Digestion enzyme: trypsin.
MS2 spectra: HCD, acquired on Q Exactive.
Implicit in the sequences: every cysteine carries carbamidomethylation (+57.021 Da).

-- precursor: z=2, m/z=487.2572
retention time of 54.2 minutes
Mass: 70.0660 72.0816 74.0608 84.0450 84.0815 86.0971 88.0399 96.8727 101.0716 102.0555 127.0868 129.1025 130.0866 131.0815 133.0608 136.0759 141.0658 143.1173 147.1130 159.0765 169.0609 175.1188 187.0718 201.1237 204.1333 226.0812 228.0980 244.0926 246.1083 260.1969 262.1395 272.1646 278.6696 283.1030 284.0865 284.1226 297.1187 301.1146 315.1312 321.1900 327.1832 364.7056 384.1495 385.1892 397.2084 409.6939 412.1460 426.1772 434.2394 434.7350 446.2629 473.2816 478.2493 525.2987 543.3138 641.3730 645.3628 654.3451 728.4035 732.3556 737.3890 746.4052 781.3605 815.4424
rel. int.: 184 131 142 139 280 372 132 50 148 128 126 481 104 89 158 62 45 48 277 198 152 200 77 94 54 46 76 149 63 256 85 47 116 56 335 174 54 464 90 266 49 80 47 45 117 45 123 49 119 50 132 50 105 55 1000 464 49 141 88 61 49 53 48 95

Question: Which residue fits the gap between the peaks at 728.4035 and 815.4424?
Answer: The observed gap, 87.0389, agrees with the residue mass of serine (S), 87.0320.

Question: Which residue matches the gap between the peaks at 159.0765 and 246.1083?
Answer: The spacing of 87.0318 matches serine (S), whose residue mass is 87.0320.

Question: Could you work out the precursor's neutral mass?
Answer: 972.500 Da, from (m/z − 1.00728) × 2.

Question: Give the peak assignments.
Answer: imm. P (70.07); a1 (74.06); imm. L/I (86.10); a2 (131.08); b2-H2O (141.07); b2 (159.08); y1 (175.12); b3-H2O (228.10); b3 (246.11); b4-H2O (315.13); y6++ (321.19); y7++ (364.71); y4 (473.28); parent-H2O++ (478.25); y6 (641.37); y7 (728.40); y8 (815.44)

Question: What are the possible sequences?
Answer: TGSSPALNAR - 0.99